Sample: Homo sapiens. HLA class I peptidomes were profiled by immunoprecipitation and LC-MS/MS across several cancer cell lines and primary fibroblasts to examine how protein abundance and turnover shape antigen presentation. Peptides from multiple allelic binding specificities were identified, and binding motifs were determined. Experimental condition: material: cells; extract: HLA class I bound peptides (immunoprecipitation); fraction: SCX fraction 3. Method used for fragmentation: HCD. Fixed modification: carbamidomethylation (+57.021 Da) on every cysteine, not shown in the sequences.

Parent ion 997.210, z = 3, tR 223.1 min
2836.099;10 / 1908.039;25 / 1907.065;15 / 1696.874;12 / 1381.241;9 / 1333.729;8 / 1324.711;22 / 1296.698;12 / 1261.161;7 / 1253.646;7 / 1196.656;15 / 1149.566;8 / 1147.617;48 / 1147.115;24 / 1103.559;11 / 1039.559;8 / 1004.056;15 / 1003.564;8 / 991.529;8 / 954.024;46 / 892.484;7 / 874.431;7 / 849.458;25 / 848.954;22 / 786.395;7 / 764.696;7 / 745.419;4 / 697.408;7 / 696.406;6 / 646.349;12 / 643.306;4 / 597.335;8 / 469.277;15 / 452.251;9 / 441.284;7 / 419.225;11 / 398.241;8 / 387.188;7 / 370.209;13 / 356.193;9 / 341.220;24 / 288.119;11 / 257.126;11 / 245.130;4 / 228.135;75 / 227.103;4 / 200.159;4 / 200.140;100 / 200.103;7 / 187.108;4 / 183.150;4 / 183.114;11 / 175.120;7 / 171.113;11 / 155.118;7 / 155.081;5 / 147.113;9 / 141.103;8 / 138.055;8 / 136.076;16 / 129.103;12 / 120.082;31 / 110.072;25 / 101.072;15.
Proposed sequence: NILGAQVSEAVPLPEHGVSVVFVNLGNTK picked at isotope +1
Posterior probability: 90%
PTMs: none
Formula: C134H218N36O41
Monoisotopic mass: 2987.6080 Da
Matched intensity: 77%
Bonds covered: 15 of 28
Protein match: Methylmalonyl-CoA epimerase, mitochondrial (MCEE, Q96PE7)
Protein's organism: Homo sapiens
Observed mass: 2988.608 Da (M+1 peak)
Fragment matches: 147.11 -> y1, 419.23 -> y4, 646.35 -> y6, 745.42 -> y7, 892.48 -> y8, 1333.73 -> y13, 1696.87 -> y16, 848.95 -> y16(2+), 1907.07 -> y18, 954.02 -> y18(2+), 1003.56 -> y19(2+), 1147.12 -> y22(2+), 1196.66 -> y23(2+), 1324.71 -> y26(2+), 1381.24 -> y27(2+), 228.14 -> b2, 341.22 -> b3, 398.24 -> b4, 469.28 -> b5, 597.34 -> b6, 696.41 -> b7, 129.10 -> y1-H2O, 452.25 -> b5-NH3, 200.14 -> a2, 441.28 -> a5, 171.11 -> internal LG, 187.11 -> internal VS, 200.10 -> internal AQ, 227.10 -> internal PE, 257.13 -> internal GAQ, 288.12 -> internal SEA, 356.19 -> internal GAQV, 370.21 -> internal LGAQ, 387.19 -> internal VSEA, 101.07 -> imm Q, 110.07 -> imm H, 120.08 -> imm F, 697.41 -> b7 M+1, 849.46 -> y16(2+) M+1, 1147.62 -> y22(2+) M+1